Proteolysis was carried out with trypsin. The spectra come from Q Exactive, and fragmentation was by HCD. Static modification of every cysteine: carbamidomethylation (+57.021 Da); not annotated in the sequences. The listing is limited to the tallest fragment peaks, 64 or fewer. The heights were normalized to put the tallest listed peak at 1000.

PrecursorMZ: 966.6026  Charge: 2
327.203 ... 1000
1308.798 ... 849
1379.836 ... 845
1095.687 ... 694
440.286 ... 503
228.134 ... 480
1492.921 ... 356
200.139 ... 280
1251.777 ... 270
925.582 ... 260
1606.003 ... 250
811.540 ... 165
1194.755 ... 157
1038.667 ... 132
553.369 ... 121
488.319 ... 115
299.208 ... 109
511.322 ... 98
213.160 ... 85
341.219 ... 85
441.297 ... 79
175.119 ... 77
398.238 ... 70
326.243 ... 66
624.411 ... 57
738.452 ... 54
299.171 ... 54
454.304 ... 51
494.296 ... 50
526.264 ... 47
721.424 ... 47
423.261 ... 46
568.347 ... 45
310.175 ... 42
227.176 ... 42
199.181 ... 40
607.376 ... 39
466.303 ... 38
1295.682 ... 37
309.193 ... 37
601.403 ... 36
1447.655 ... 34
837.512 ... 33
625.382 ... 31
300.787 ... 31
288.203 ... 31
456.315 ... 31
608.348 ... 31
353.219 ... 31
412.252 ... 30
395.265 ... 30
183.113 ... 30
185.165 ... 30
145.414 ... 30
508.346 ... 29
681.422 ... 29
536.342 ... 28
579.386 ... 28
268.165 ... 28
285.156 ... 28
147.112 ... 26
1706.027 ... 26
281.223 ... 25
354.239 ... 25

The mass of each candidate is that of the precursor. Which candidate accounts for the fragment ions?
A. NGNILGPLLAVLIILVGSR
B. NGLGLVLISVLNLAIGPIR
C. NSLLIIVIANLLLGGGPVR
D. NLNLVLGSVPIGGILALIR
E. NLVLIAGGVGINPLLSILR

Choice E (NLVLIAGGVGINPLLSILR).

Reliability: 99%
Matched peaks: 175.119: y1 | 185.165: internal LV-CO | 199.181: internal LI-CO | 200.139: a2 | 213.160: internal LV | 227.176: internal LI | 228.134: b2 | 285.156: internal GIN | 288.203: y2 | 299.171: internal IAGG | 299.208: a3 | 309.193: b3-H2O | 310.175: b3-NH3 | 326.243: internal LVL | 327.203: b3 | 423.261: b4-NH3 | 440.286: b4 | 488.319: y4 | 511.322: y9-NH3++ | 536.342: b5-NH3 | 553.369: b5 | 601.403: y5 | 607.376: b6-NH3 | 624.411: b6 | 681.422: b7 | 721.424: b8-NH3 | 738.452: b8 | 811.540: y7 | 837.512: b9 | 925.582: y8 | 1038.667: y9 | 1095.687: y10 | 1194.755: y11 | 1251.777: y12 | 1308.798: y13 | 1379.836: y14 | 1492.921: y15 | 1606.003: y16